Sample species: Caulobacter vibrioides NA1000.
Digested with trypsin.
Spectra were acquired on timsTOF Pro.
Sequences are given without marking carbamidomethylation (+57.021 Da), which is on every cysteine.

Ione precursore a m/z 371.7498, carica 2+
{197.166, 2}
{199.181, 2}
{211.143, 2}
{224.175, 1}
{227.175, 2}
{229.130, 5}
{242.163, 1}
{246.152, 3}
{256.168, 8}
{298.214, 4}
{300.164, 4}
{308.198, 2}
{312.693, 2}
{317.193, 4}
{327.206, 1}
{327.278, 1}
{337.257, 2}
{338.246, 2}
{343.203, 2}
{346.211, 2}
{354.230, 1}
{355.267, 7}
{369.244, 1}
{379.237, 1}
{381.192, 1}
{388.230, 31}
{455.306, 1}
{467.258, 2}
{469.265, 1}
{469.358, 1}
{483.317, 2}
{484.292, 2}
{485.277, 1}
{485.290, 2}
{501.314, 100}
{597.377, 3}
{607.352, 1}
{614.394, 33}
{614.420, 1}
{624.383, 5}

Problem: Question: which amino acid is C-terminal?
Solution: Residue: arginine (R).

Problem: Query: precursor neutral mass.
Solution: The value is 741.485 Da, the product of (m/z − 1.00728) and 2.

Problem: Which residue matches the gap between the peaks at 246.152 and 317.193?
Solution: The gap comes to 71.041. The residue that fits is alanine (A), residue mass 71.037.

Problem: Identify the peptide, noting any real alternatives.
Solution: KILAAAR [99%]

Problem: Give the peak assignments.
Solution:
mz,ion
199.181,int(IL-CO)
224.175,b2-H2O
227.175,int(IL)
229.130,y2-NH3
246.152,y2
298.214,int(ILA)
300.164,y3-NH3
317.193,y3
327.278,a3
337.257,b3-H2O
338.246,b3-NH3
355.267,b3
388.230,y4
484.292,y5-NH3
501.314,y5
597.377,y6-NH3
614.394,y6

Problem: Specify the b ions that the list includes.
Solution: b3.

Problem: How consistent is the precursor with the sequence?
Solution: The mass error is -1.4 ppm, as the calculated m/z is 371.7503.

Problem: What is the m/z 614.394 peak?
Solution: The peak at m/z 614.394 is assigned to y6, which represents the last 6 residues (ILAAAR), charge 1+.